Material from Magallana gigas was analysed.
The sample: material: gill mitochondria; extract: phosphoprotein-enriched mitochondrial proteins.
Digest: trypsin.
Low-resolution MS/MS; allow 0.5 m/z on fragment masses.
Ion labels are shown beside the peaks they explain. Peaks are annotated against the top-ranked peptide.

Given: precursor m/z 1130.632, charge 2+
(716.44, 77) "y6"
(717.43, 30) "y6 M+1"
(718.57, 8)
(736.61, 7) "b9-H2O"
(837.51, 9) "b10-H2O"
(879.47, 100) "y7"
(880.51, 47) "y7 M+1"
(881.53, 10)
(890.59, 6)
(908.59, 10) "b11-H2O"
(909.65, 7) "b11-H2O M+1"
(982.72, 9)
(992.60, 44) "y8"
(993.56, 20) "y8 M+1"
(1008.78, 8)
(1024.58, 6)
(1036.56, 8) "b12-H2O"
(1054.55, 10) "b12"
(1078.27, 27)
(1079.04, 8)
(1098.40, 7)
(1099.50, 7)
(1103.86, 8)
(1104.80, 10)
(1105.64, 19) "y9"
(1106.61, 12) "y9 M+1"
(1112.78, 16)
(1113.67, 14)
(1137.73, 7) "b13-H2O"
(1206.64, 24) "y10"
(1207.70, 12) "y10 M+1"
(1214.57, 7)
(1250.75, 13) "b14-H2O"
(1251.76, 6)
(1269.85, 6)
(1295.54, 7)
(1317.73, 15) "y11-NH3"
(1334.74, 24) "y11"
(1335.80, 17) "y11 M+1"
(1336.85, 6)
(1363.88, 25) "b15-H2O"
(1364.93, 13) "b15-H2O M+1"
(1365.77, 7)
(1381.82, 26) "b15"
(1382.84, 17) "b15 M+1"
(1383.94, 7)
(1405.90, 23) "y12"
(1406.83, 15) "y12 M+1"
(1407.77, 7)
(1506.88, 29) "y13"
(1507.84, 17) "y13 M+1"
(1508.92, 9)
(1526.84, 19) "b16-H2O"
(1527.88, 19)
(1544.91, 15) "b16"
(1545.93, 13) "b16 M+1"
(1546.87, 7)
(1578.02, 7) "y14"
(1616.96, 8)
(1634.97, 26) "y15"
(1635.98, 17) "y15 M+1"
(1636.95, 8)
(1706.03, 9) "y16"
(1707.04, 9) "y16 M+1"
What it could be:
#1 LLAGSLAGATAQTIIYPMEVLK, 0.99
Monoisotopic mass: 2259.2548 Da
Share of listed intensity explained: 76%
Backbone bonds with an ion: 11 of 21
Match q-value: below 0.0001
Organism: Magallana gigas